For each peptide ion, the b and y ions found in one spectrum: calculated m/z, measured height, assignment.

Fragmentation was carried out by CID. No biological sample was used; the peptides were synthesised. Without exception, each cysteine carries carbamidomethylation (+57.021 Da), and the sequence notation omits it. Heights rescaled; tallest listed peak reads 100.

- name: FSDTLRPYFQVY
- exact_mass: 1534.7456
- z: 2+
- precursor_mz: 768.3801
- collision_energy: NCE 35
#m/z;intensity;Annotation
235.108;1;b2
281.150;3;y2
350.135;1;b3
360.687;1;b6^2+
409.208;1;y3
409.214;1;b7^2+
451.182;1;b4
486.751;1;y7^2+
543.293;1;y8^2+
556.277;1;y4
564.266;3;b5
564.280;3;b9^2+
628.309;37;b10^2+
651.330;1;y10^2+
677.843;100;b11^2+
694.846;1;y11^2+
719.340;1;y5
720.367;21;b6
816.393;13;y6
817.420;4;b7
972.494;5;y7
980.484;5;b8
1085.578;1;y8
1127.552;7;b9
1186.625;1;y9
1255.611;13;b10
1301.652;1;y10
1354.679;1;b11
1388.684;1;y11

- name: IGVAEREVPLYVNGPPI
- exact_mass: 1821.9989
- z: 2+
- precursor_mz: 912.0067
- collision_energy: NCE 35
#m/z;intensity;Annotation
326.207;12;y3
341.218;1;b4
383.229;5;y4
470.261;1;b5
476.267;1;b9^2+
497.272;7;y5
532.809;1;b10^2+
596.340;12;y6
614.340;1;b11^2+
626.362;2;b6
677.380;1;y12^2+
720.896;3;b13^2+
749.407;3;b14^2+
755.405;4;b7
759.404;11;y7
797.933;6;b15^2+
846.459;23;b16^2+
854.473;100;b8
855.465;39;y16^2+
872.488;3;y8
951.526;5;b9
969.540;76;y9
1064.610;18;b10
1068.609;2;y10
1197.651;1;y11
1227.673;29;b11
1326.742;30;b12
1353.753;1;y12
1440.785;8;b13
1482.795;1;y13
1497.806;12;b14
1553.832;1;y14
1594.859;1;b15

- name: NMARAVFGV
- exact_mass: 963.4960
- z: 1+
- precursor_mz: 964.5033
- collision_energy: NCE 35
#m/z;intensity;Annotation
317.128;21;b3
322.176;4;y3
421.245;4;y4
473.229;100;b4
492.282;7;y5
544.266;32;b5
643.334;40;b6
648.383;26;y6
719.420;36;y7
790.403;56;b7
847.424;80;b8
850.460;20;y8

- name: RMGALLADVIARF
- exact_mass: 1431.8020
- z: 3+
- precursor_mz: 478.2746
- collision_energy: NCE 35
#m/z;intensity;Annotation
166.086;11;y1
197.116;1;y3^2+
208.607;1;b4^2+
265.149;1;b5^2+
303.192;2;y5^2+
321.691;2;b6^2+
322.187;6;y2
345.170;1;b3
357.210;2;b7^2+
360.706;1;y6^2+
393.224;14;y3
396.224;8;y7^2+
414.723;7;b8^2+
416.207;2;b4
464.258;28;b9^2+
506.309;16;y4
509.308;1;y9^2+
520.800;11;b10^2+
529.292;1;b5
556.318;10;b11^2+
573.338;1;y11^2+
605.377;3;y5
634.369;100;b12^2+
638.858;5;y12^2+
642.376;4;b6
713.413;1;b7
720.404;3;y6
791.441;3;y7
828.440;2;b8
927.508;1;b9

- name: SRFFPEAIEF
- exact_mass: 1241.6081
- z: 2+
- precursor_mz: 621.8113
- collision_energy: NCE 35
#m/z;intensity;Annotation
244.140;1;b2
295.129;13;y2
318.169;1;b5^2+
382.690;1;b6^2+
391.209;1;b3
408.213;3;y3
418.208;4;b7^2+
474.751;24;b8^2+
479.250;2;y4
538.277;17;b4
539.272;100;b9^2+
578.295;1;y9^2+
608.293;1;y5
635.330;1;b5
705.345;13;y6
764.373;4;b6
835.410;13;b7
852.414;1;y7
948.494;55;b8
999.482;1;y8
1077.536;15;b9

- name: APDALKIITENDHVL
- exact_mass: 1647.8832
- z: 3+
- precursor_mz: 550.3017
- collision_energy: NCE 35
#m/z;intensity;Annotation
169.097;2;b2
231.170;2;y2
242.132;1;y4^2+
284.124;3;b3
298.674;1;b6^2+
355.161;4;b4
355.216;4;b7^2+
368.229;1;y3
411.758;4;b8^2+
414.198;5;y7^2+
462.282;1;b9^2+
468.245;5;b5
470.740;4;y8^2+
483.256;9;y4
526.803;100;b10^2+
583.824;1;b11^2+
591.330;5;y10^2+
596.340;2;b6
597.299;7;y5
647.872;6;y11^2+
683.390;11;y12^2+
709.424;16;b7
709.867;16;b13^2+
726.342;6;y6
740.904;63;y13^2+
759.402;8;b14^2+
789.430;7;y14^2+
822.508;4;b8
827.389;11;y7
923.556;1;b9
940.473;2;y8
1052.599;1;b10
1053.557;1;y9
1166.642;1;b11
1281.668;1;b12

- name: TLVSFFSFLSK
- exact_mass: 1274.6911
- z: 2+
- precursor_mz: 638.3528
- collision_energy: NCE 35
#m/z;intensity;Annotation
215.139;36;b2
234.145;6;y2
291.168;1;y5^2+
314.207;18;b3
347.229;7;y3
401.239;13;b4
438.237;5;y7^2+
494.297;26;y4
531.287;57;y9^2+
548.308;26;b5
581.329;24;y5
587.829;8;y10^2+
695.376;8;b6
728.398;52;y6
782.408;9;b7
875.466;51;y7
929.477;5;b8
962.498;92;y8
1042.561;7;b9
1061.567;100;y9
1129.593;7;b10
1174.651;1;y10

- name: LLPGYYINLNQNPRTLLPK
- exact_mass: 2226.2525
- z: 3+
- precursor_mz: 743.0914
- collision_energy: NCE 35
#m/z;intensity;Annotation
227.175;19;b2
244.166;2;y2
324.228;1;b3
357.250;2;y3
364.245;1;y6^2+
381.250;3;b4
412.771;7;y7^2+
469.793;16;y8^2+
533.822;3;y9^2+
544.313;21;b5
571.381;1;y5
590.844;16;y10^2+
647.385;11;y11^2+
704.407;51;y12^2+
707.376;15;b6
727.482;5;y6
760.949;50;y13^2+
820.460;14;b7
824.535;1;y7
842.481;100;y14^2+
879.470;8;b15^2+
924.012;43;y15^2+
936.012;4;b16^2+
938.578;3;y8
952.523;61;y16^2+
992.554;15;b17^2+
1047.587;6;b9
1057.591;1;y18^2+
1066.637;3;y9
1161.630;1;b10
1180.680;1;y10
1289.689;2;b11
1293.764;1;y11
1403.732;1;b12
1757.933;1;b15

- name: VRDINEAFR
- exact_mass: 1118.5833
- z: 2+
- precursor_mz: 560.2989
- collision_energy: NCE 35
#m/z;intensity;Annotation
175.119;20;y1
256.177;17;b2
322.187;8;y2
364.190;3;b6^2+
371.204;32;b3
375.201;1;y6^2+
393.224;77;y3
399.709;3;b7^2+
473.243;2;b8^2+
484.288;6;b4
510.765;12;y8^2+
522.267;13;y4
598.331;15;b5
636.310;26;y5
727.373;84;b6
749.394;58;y6
798.410;57;b7
864.421;100;y7
945.479;48;b8
1020.522;1;y8

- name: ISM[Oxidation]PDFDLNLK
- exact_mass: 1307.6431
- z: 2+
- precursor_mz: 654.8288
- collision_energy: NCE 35
#m/z;intensity;Annotation
201.123;1;b2
260.197;1;y2
348.159;5;b3
374.240;2;y3
375.213;1;y6^2+
445.212;1;b4
481.253;1;y8^2+
487.324;3;y4
554.771;57;y9^2+
560.238;2;b5
598.287;13;y10^2+
602.351;4;y5
707.307;1;b6
749.419;3;y6
822.334;2;b7
864.446;1;y7
935.418;1;b8
961.499;100;y8
1049.461;1;b9
1108.534;3;y9
1162.545;1;b10
1195.566;1;y10